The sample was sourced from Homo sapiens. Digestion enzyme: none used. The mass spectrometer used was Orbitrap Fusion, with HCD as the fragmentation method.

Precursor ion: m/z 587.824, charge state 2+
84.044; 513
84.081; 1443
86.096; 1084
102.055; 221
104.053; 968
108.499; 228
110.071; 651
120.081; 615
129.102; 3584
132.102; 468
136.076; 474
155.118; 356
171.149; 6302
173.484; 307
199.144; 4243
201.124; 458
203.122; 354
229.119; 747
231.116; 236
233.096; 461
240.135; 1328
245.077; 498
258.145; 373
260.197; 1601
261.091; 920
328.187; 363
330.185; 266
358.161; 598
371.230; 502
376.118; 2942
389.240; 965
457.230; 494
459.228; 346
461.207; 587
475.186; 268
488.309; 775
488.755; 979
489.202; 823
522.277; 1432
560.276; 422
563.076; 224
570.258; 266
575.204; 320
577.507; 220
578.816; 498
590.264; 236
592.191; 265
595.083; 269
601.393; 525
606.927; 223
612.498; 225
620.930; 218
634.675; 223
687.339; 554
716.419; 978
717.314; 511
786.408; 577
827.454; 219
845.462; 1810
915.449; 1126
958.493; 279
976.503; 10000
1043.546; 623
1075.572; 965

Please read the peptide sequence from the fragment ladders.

Charge 2+ and m/z 587.824 put the neutral mass of the precursor at 1173.633 Da.

y series, read from the C-terminus, beginning at water plus a proton (19.018):
y1 132.102: +113.084 = L/I
y2 260.197: +128.095 = K
y3 389.240: +129.043 = E
y4 488.309: +99.069 = V
y5 601.393: +113.084 = L/I
y6 716.419: +115.026 = D
y7 845.462: +129.043 = E
y8 976.503: +131.041 = M
y9 1075.572: +99.069 = V
From the last y ion up to MH+: 99.07 = V

Starting from a proton (1.007), the b series reads from the N-terminus:
b2 199.144: +198.137 = perhaps V + V
b3 330.185: +131.041 = M
b4 459.228: +129.043 = E
b6 687.339: +228.111 = perhaps D + L/I, or E + V, or M + P (order unknown)
b7 786.408: +99.069 = V
b8 915.449: +129.041 = E
b9 1043.546: +128.097 = K
From the last b ion to the whole peptide (MH+, less water): 113.08 = L/I

matched_peptide = VVMEDLVEKL; calculated_mass = 1173.632 Da. Note that the steps do not separate L from I.

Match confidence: 0.99
Fragment assignments:
84.044  immonium E-H2O
84.081  immonium K-NH3
86.096  immonium L/I
102.055  immonium E
104.053  immonium M
132.102  y1
171.149  a2
199.144  b2
201.124  DL-CO internal
203.122  VM-CO internal
229.119  DL internal
231.116  VM internal
233.096  ME-CO internal
240.135  EK-H2O internal
245.077  ED internal
258.145  EK internal
260.197  y2
261.091  ME internal
328.187  DLV internal
330.185  b3
358.161  EDL internal
371.230  y3-H2O
376.118  MED internal
389.240  y3
457.230  EDLV internal
459.228  b4
475.186  VMED internal
488.309  y4
488.755  y8(2+)
489.202  MEDL internal
522.277  b9(2+)
578.816  precursor-H2O(2+)
601.393  y5
687.339  b6
716.419  y6
786.408  b7
827.454  y7-H2O
845.462  y7
915.449  b8
958.493  y8-H2O
976.503  y8
1043.546  b9
1075.572  y9